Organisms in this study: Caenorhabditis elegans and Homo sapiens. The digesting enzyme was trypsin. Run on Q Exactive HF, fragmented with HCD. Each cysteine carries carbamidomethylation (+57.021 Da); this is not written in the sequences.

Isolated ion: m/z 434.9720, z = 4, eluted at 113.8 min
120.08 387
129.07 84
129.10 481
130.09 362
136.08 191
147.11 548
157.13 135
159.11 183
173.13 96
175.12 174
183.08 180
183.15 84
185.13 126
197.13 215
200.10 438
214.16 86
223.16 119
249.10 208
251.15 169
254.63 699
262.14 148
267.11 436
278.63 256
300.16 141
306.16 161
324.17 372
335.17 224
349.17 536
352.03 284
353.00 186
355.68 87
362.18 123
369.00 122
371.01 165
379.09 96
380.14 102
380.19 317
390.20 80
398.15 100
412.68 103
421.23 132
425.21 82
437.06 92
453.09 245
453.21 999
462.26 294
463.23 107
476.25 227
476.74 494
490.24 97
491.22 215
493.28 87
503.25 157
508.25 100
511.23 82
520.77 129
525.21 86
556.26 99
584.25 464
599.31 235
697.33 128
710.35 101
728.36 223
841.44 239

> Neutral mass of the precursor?
Taking the proton mass 1.00728 off the m/z and then multiplying by 4 gives 1735.859 Da.

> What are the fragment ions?
147.11 y1 +K, 262.14 y2 +D, 349.17 y3 +S, 462.26 y4 +I, 599.31 y5 +H, 300.16 y5++, 728.36 y6 +E, 841.44 y7 +L, 421.23 y7++, 520.77 y9++ +AQ, 324.17 b3 +SVH, 453.21 b4 +E, 584.25 b5 +M, 697.33 b6 +L, 129.10 y1-H2O, 130.09 y1-NH3, 710.35 y6-H2O, 355.68 y6-H2O++, 476.25 y8-H2O++, 476.74 y8-NH3++, 306.16 b3-H2O, 159.11 a2, 425.21 a4, 556.26 a5, 157.13 internal LA-CO, 185.13 internal LA, 200.10 internal AQ, 223.16 internal HI-CO, 249.10 internal HE-H2O, 251.15 internal HI, 267.11 internal HE, 362.18 internal LEH-H2O, 380.14 internal HEM-H2O, 380.19 internal LEH, 398.15 internal HEM, 493.28 internal LEHI, 508.25 internal QLEH, 511.23 internal HEML

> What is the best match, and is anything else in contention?
1. SVHEMLAQLEHISDK (confidence 0.99)

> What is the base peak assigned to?
The signal at m/z 453.21 is annotated b4: the first 4 residues (SVHE), charge 1+.

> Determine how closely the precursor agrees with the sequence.
The theoretical m/z is 434.9714, which gives an error of +1.5 ppm.

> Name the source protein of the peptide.
CYtochrome P450 family (cyp-14a5, Q27531, Caenorhabditis elegans), residues 146 to 160.